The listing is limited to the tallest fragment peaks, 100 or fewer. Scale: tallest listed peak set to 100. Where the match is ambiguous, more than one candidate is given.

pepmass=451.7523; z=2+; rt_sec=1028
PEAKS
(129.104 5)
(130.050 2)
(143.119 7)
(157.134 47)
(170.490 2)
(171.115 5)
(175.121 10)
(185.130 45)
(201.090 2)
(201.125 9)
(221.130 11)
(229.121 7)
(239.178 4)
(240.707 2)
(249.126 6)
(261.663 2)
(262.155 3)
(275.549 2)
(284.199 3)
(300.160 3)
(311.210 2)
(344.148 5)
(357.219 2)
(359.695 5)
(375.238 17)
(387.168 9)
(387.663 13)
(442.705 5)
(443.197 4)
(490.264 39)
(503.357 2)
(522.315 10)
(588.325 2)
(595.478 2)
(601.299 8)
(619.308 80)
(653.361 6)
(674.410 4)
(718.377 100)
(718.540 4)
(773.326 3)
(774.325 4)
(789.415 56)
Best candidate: LAVEDISR
Match confidence: near certain, 99%
Calculated mass: 901.4869 Da; Mass error: +3.5 ppm; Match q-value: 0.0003; Measured neutral mass: 901.490 Da
Fragment assignments: y1 at 175.121, y2 at 262.155, y3 at 375.238, y4 at 490.264, y5 at 619.308, y6 at 718.377, y6²⁺ at 359.695, y7 at 789.415, b2 at 185.130, b3 at 284.199, y5-H2O at 601.299, a2 at 157.134, int. AV-CO at 143.119, int. AV at 171.115, int. IS at 201.125, int. VE at 229.121, int. AVE at 300.160, int. VED at 344.148

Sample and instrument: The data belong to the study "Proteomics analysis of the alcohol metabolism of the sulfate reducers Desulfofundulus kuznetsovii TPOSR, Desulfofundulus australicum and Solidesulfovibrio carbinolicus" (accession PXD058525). The sample: material: cells; genotype: wild type; treatment: electron donor: ethanol; dose: 20 mM; medium: sulfate basal medium with cobalt and vitamin B12; time: mid-exponential phase. Digestion protease: trypsin. Tandem mass spectra were obtained on Orbitrap Exploris 480 by means of HCD fragmentation.